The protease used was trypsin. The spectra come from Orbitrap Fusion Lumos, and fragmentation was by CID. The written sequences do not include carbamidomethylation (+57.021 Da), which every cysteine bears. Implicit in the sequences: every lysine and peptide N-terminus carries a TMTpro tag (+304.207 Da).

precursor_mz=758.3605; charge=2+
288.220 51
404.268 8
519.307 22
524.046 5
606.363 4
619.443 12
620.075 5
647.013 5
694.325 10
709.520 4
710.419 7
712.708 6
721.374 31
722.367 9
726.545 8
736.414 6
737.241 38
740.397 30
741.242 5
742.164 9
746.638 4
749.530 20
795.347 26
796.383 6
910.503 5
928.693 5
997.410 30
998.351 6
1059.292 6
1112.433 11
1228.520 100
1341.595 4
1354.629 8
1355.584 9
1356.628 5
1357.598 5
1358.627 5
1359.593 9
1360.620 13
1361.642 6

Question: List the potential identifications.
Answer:
1) VDSDCTMDIR	99%

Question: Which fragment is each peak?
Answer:
795.347 → y6
997.410 → y8 +SD
1112.433 → y9 +D
519.307 → b2 +VD
721.374 → b4 +SD
1228.520 → b8
1341.595 → b9 +I
722.367 → b4 iso1

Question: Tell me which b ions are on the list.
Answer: b2, b4, b8 and b9.

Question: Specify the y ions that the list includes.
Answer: y6, y8 and y9.